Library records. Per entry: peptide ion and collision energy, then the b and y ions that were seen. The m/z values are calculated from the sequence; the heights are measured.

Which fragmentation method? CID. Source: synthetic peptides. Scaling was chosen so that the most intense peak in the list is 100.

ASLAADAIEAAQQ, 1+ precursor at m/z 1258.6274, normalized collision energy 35
[414.235] 2 [b5]
[417.209] 1 [y4]
[529.262] 3 [b6]
[546.252] 5 [y5]
[600.299] 8 [b7]
[659.336] 5 [y6]
[713.383] 27 [b8]
[730.373] 5 [y7]
[842.425] 34 [b9]
[845.400] 4 [y8]
[913.463] 63 [b10]
[916.437] 4 [y9]
[984.500] 100 [b11]
[987.474] 4 [y10]
[1100.558] 3 [y11]
[1112.558] 97 [b12]
[1187.590] 1 [y12]

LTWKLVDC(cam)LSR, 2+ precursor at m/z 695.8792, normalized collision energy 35
[215.139] 1 [b2]
[262.151] 2 [y2]
[371.237] 1 [b6²⁺]
[375.184] 1 [y6²⁺]
[375.235] 1 [y3]
[401.218] 2 [b3]
[431.726] 1 [y7²⁺]
[495.774] 7 [y8²⁺]
[508.765] 1 [b8²⁺]
[529.313] 4 [b4]
[535.266] 100 [y4]
[565.307] 7 [b9²⁺]
[588.813] 30 [y9²⁺]
[608.823] 3 [b10²⁺]
[639.337] 11 [y10²⁺]
[642.397] 25 [b5]
[650.293] 28 [y5]
[741.466] 12 [b6]
[749.361] 45 [y6]
[856.493] 81 [b7]
[862.445] 65 [y7]
[990.540] 11 [y8]
[1016.523] 2 [b8]
[1129.607] 8 [b9]
[1176.619] 8 [y9]
[1216.639] 2 [b10]
[1277.667] 1 [y10]

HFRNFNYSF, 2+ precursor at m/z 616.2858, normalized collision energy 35
[253.118] 7 [y2]
[278.143] 1 [b4²⁺]
[285.135] 9 [b2]
[408.699] 17 [b6²⁺]
[416.182] 3 [y3]
[441.236] 3 [b3]
[474.222] 1 [y7²⁺]
[490.230] 88 [b7²⁺]
[530.225] 1 [y4]
[533.746] 100 [b8²⁺]
[547.756] 2 [y8²⁺]
[555.279] 5 [b4]
[677.293] 1 [y5]
[702.347] 9 [b5]
[791.336] 2 [y6]
[816.390] 14 [b6]
[947.437] 14 [y7]
[979.453] 13 [b7]
[1066.485] 5 [b8]
[1094.505] 15 [y8]

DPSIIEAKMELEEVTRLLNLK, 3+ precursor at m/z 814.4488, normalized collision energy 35
[244.166] 2 [y4²⁺]
[260.197] 3 [y2]
[300.119] 4 [b3]
[374.240] 5 [y3]
[413.203] 4 [b4]
[429.282] 4 [y7²⁺]
[478.816] 2 [y8²⁺]
[487.324] 4 [y4]
[493.255] 2 [b9²⁺]
[526.287] 6 [b5]
[543.338] 6 [y9²⁺]
[600.408] 7 [y5]
[614.318] 4 [b11²⁺]
[655.330] 7 [b6]
[664.401] 8 [y11²⁺]
[726.367] 15 [b7]
[743.361] 19 [b13²⁺]
[756.509] 14 [y6]
[792.895] 27 [b14²⁺]
[794.442] 16 [y13²⁺]
[843.419] 2 [b15²⁺]
[854.462] 3 [b8]
[857.557] 7 [y7]
[858.490] 17 [y14²⁺]
[894.008] 33 [y15²⁺]
[921.469] 5 [b16²⁺]
[956.625] 8 [y8]
[958.530] 45 [y16²⁺]
[978.011] 8 [b17²⁺]
[985.502] 7 [b9]
[1015.072] 100 [y17²⁺]
[1034.553] 8 [b18²⁺]
[1071.614] 20 [y18²⁺]
[1085.668] 6 [y9]
[1091.575] 9 [b19²⁺]
[1115.130] 9 [y19²⁺]
[1148.117] 5 [b20²⁺]
[1163.656] 2 [y20²⁺]
[1214.710] 2 [y10]
[1227.629] 2 [b11]
[1327.794] 2 [y11]
[1356.672] 1 [b12]
[1456.837] 1 [y12]
[1485.714] 1 [b13]
[1584.783] 1 [b14]
[1587.877] 1 [y13]
[1715.972] 1 [y14]
[1787.010] 1 [y15]

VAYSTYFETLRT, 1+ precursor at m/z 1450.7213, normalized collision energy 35
[421.208] 1 [b4]
[490.298] 13 [y4]
[522.256] 1 [b5]
[619.341] 2 [y5]
[685.319] 3 [b6]
[766.409] 5 [y6]
[832.388] 3 [b7]
[929.473] 13 [y7]
[961.430] 2 [b8]
[1030.520] 9 [y8]
[1062.478] 2 [b9]
[1117.552] 11 [y9]
[1175.562] 3 [b10]
[1280.616] 11 [y10]
[1331.663] 100 [b11]
[1351.653] 8 [y11]

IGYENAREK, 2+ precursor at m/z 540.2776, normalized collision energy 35
[171.113] 2 [b2]
[252.150] 1 [y4²⁺]
[276.155] 2 [y2]
[309.172] 1 [y5²⁺]
[334.176] 4 [b3]
[373.693] 3 [y6²⁺]
[432.257] 7 [y3]
[455.225] 58 [y7²⁺]
[463.219] 4 [b4]
[467.225] 1 [b8²⁺]
[483.736] 100 [y8²⁺]
[503.294] 11 [y4]
[577.262] 1 [b5]
[617.337] 37 [y5]
[648.299] 1 [b6]
[746.379] 27 [y6]
[804.400] 5 [b7]
[909.442] 9 [y7]
[933.442] 8 [b8]
[966.464] 14 [y8]

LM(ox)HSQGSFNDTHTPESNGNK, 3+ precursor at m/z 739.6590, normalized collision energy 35
[261.127] 5 [b2]
[261.156] 5 [y2]
[318.177] 1 [y3]
[324.651] 1 [y6²⁺]
[398.186] 8 [b3]
[432.220] 1 [y4]
[485.218] 5 [b4]
[492.231] 10 [y9²⁺]
[519.252] 11 [y5]
[542.755] 30 [y10²⁺]
[600.268] 5 [y11²⁺]
[613.276] 9 [b5]
[617.761] 5 [b11²⁺]
[648.295] 5 [y6]
[657.289] 3 [y12²⁺]
[670.298] 3 [b6]
[686.291] 18 [b12²⁺]
[730.824] 35 [y13²⁺]
[745.348] 25 [y7]
[774.340] 3 [y14²⁺]
[785.341] 3 [b14²⁺]
[802.850] 17 [y15²⁺]
[846.395] 30 [y8]
[849.862] 15 [b15²⁺]
[866.880] 8 [y16²⁺]
[893.378] 1 [b16²⁺]
[904.398] 2 [b8]
[910.396] 37 [y17²⁺]
[978.911] 100 [b18²⁺]
[978.925] 100 [y18²⁺]
[983.454] 3 [y9]
[1018.441] 3 [b9]
[1084.502] 5 [y10]
[1133.468] 20 [b10]
[1199.529] 1 [y11]
[1234.516] 9 [b11]
[1472.622] 2 [b13]

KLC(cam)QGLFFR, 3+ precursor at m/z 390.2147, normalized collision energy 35
[161.597] 1 [y2²⁺]
[175.119] 1 [y1]
[201.612] 1 [b3²⁺]
[235.132] 22 [y3²⁺]
[242.186] 1 [b2]
[265.641] 3 [b4²⁺]
[291.674] 5 [y4²⁺]
[294.152] 10 [b5²⁺]
[320.184] 2 [y5²⁺]
[322.187] 18 [y2]
[350.694] 42 [b6²⁺]
[384.214] 2 [y6²⁺]
[402.217] 3 [b3]
[424.228] 7 [b7²⁺]
[464.229] 2 [y7²⁺]
[469.256] 100 [y3]
[497.763] 1 [b8²⁺]
[520.771] 1 [y8²⁺]
[530.276] 2 [b4]
[582.340] 5 [y4]
[587.297] 29 [b5]
[639.361] 3 [y5]
[700.381] 10 [b6]
[767.420] 1 [y6]
[847.449] 1 [b7]